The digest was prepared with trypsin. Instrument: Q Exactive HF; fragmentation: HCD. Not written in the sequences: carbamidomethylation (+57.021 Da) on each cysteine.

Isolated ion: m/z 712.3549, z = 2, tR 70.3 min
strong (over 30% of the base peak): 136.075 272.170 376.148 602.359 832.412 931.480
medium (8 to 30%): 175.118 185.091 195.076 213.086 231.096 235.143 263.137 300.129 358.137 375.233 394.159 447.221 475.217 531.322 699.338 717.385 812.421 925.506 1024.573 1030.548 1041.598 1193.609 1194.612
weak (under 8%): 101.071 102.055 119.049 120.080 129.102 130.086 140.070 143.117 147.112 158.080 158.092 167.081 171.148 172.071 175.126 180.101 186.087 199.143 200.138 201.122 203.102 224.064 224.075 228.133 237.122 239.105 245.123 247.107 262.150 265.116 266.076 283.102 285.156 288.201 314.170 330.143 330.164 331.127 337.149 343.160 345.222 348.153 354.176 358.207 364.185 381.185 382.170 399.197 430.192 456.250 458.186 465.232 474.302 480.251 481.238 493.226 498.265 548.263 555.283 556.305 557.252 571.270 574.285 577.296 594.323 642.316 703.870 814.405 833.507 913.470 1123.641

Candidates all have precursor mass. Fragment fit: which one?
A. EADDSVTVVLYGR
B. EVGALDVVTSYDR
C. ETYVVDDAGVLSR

ETYVVDDAGVLSR, labeled C. The b and y ions that match come to 1 for A, 1 for B and 14 for C.

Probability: 99%
Ions assigned: 102.055 [a1]; 136.075 [imm(Y)]; 158.092 [y1-NH3]; 171.148 [internal-VV-CO]; 175.118 [y1]; 199.143 [internal-VV]; 201.122 [internal-LS]; 203.102 [a2]; 213.086 [b2-H2O]; 228.133 [internal-AGV]; 231.096 [b2]; 235.143 [internal-YV-CO]; 237.122 [internal-TY-CO]; 245.123 [y2-NH3]; 247.107 [internal-TY-H2O]; 262.150 [y2]; 263.137 [internal-YV]; 265.116 [internal-TY]; 314.170 [internal-VVD]; 343.160 [internal-DAGV]; 358.207 [y3-NH3]; 364.185 [internal-TYV]; 375.233 [y3]; 376.148 [b3-H2O]; 394.159 [b3]; 465.232 [a4]; 474.302 [y4]; 475.217 [b4-H2O]; 493.226 [b4]; 531.322 [y5]; 574.285 [b5-H2O]; 602.359 [y6]; 717.385 [y7]; 814.405 [y8-H2O]; 832.412 [y8]; 913.470 [y9-H2O]; 931.480 [y9]; 1030.548 [y10]; 1193.609 [y11]; 1194.612 [y11 isotope]
Likely interfering peptide: NGQVVLLGSAPDPR, 2+, precursor 711.89. Ions: 172.071 [b2]; 272.170 [y2]; 300.129 [b3]; 399.197 [b4]; 498.265 [b5]; 555.283 [y5]; 642.316 [y6]; 699.338 [y7]; 812.421 [y8]; 925.506 [y9]; 1024.573 [y10]; 1123.641 [y11]